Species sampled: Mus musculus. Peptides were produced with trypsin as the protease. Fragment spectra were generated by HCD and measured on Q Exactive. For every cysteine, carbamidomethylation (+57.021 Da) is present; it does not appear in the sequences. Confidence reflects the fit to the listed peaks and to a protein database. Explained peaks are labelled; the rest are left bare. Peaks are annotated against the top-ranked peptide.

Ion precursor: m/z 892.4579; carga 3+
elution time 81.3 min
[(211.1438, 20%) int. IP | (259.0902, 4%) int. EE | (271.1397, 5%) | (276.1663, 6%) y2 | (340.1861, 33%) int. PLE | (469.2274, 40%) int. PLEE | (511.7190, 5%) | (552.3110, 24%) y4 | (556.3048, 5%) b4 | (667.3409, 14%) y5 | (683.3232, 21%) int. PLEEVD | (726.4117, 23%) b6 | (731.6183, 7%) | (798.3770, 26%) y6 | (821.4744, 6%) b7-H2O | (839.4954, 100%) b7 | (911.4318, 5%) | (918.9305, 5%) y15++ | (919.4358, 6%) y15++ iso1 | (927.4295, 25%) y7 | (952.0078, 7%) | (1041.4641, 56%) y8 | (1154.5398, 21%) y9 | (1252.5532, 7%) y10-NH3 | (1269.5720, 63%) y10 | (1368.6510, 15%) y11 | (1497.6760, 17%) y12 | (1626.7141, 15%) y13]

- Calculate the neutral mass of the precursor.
  It is 2674.352 Da, since (m/z − 1.00728) × 3 gives that value.

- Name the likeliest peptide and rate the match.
  LK[GG]AELGIPLEEVDLNEMDYLTR (prob. 99%)

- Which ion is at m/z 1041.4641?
  m/z 1041.4641 is labelled y8, which refers to the last 8 residues (NEMDYLTR), charge 1+.